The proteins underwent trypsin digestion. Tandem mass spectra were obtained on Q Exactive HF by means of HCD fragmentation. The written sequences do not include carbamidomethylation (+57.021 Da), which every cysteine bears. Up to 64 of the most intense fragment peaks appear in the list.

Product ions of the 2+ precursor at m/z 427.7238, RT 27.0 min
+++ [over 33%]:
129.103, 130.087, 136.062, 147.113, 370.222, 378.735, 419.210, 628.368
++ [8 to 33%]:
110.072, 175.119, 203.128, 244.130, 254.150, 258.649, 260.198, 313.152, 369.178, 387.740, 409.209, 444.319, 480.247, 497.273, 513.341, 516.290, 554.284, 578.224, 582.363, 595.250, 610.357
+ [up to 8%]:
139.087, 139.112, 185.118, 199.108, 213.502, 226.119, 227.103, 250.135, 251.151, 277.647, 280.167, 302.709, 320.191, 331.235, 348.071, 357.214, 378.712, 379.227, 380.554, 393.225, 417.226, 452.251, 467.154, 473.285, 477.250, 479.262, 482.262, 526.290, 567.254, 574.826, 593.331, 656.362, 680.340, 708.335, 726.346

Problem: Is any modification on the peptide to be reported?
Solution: Yes. To be listed: phosphorylation on S3.

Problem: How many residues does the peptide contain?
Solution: Length: 7 residues.

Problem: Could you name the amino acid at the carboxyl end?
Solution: Lysine [K].

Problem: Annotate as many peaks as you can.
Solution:
129.103: y1-H2O
130.087: y1-NH3
147.113: y1
226.119: b2-H2O
227.103: b2-NH3
244.130: b2
260.198: y2
313.152: b3-H3PO4
331.235: y3
378.735: prec-H3PO4++
419.210: prec-NH3++
444.319: y4
467.154: DS[Phospho]LA internal
497.273: b5-H3PO4
513.341: y5-H3PO4
567.254: a5
578.224: b5-NH3
595.250: b5
610.357: b6-H3PO4
628.368: y6-H3PO4
680.340: a6
708.335: b6
726.346: y6

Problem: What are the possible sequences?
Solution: KDS[Phospho]LAIK
Est. probability: 99%

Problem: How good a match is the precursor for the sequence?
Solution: Calc. m/z 427.7228, error +2.4 ppm.